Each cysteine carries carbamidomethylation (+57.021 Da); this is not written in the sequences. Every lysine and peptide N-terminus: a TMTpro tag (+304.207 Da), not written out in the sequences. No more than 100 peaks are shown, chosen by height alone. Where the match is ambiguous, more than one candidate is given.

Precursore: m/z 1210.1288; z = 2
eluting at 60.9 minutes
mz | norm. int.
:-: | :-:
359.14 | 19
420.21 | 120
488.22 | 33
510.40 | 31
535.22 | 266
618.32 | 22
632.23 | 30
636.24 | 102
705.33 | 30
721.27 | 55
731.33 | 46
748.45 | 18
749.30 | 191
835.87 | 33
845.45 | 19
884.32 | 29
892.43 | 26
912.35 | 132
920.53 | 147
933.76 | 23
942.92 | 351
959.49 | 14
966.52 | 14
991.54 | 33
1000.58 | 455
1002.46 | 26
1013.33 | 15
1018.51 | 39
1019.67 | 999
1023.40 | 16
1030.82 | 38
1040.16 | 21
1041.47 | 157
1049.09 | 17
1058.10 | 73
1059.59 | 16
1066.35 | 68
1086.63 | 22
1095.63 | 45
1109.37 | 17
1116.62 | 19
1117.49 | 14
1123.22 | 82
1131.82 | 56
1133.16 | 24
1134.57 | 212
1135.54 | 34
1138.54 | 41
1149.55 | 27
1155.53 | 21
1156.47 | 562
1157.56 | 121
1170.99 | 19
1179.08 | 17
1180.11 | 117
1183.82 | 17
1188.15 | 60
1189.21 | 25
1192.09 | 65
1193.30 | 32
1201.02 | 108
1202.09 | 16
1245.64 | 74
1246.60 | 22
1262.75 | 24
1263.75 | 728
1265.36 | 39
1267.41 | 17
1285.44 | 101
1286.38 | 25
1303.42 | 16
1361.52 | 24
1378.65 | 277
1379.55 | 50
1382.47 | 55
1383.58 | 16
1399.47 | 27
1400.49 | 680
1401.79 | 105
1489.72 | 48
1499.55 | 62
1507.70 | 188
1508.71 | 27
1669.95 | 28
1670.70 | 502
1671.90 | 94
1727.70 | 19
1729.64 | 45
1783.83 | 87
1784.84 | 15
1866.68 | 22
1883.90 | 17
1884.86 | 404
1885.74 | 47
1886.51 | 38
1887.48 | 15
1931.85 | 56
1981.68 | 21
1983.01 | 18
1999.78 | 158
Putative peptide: DDTIYEDEDVKEAIR, high
Calculated mass: 2418.2411 Da; Mass error: +0.8 ppm; Intensity explained: 84%; Backbone bonds with an ion: 13 of 14; Species: Homo sapiens; Order taken from the database: A13-I14
Peak labels: 359.14: y3; 420.21: b1; 488.22: y4; 535.22: b2; 618.32: b3-H2O; 632.23: y8 2+; 636.24: b3; 721.27: a4; 731.33: b4-H2O; 749.30: b4; 835.87: y11 2+; 884.32: a5; 892.43: y12 2+; 912.35: b5; 920.53: y5; 942.92: y13 2+; 1000.58: y14 2+; 1002.46: y6-NH3; 1019.67: y6; 1023.40: b6-H2O; 1041.47: b6; 1116.62: y7-H2O; 1123.22: b14 2+; 1134.57: y7; 1135.54: y7 13C; 1138.54: b7-H2O; 1156.47: b7; 1157.56: b7 13C; 1201.02: prec-H2O 2+; 1245.64: y8-H2O; 1263.75: y8; 1285.44: b8; 1286.38: b8 13C; 1378.65: y9; 1379.55: y9 13C; 1382.47: b9-H2O; 1383.58: b9-H2O 13C; 1400.49: b9; 1489.72: y10-H2O; 1499.55: b10; 1507.70: y10; 1508.71: y10 13C; 1670.70: y11; 1671.90: y11 13C; 1783.83: y12; 1784.84: y12 13C; 1884.86: y13; 1885.74: y13 13C; 1931.85: b11; 1999.78: y14

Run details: Organism(s): Homo sapiens. Proteins were subjected to digestion with trypsin. Fragment spectra were generated by CID and measured on Orbitrap Fusion Lumos. Fragment masses are of low resolution, good to about 0.5 m/z.